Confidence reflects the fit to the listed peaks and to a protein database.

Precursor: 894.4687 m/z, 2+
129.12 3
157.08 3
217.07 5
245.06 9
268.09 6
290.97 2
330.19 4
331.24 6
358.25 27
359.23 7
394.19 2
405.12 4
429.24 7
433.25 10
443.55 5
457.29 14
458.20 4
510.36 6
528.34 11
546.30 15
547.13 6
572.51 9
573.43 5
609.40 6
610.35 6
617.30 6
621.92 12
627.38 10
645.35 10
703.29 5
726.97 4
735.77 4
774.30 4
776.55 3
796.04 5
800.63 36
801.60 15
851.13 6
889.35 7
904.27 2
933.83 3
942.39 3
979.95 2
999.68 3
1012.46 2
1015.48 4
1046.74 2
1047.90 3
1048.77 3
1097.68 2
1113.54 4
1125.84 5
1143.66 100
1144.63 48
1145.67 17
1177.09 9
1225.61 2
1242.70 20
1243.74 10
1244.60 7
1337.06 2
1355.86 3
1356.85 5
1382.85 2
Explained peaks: y11 (1143.66) | y11^2+ (572.51) | y12 +V (1242.70) | y12^2+ (621.92) | y13 +I (1355.86) | y15^2+ +PF (800.63) | y16^2+ +T (851.13) | b4 (433.25) | b5 +I (546.30) | b6 +V (645.35) | y1-H2O (129.12) | b3-H2O (268.09) | b6-H2O (627.38) | b12-H2O (1225.61) | b5-H2O or y5-NH3 (528.34) | b5 M+1 (547.13) | y11 M+1 (1144.63)
Ranked matches:
1. STPFIVPSSPTEQGGRK [strong, 90%]
Modified residues: none
Monoisotopic mass: 1786.9214 Da
Error: +0.8 ppm
Intensity explained: 54%
Cleavages seen: 5 of 16
Order taken from the database: P3-F4, P7-K17

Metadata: In terms of species, the sample is from Mus musculus. The sample: strain: Swiss; material: brain synaptic membrane fraction; time: postnatal day 15; extract: immunoprecipitation, on-bead tryptic digest. Protein digestion was performed with trypsin. These are HCD spectra acquired on Orbitrap Fusion Lumos. Fragments were measured at unit resolution, so match them within 0.5 m/z.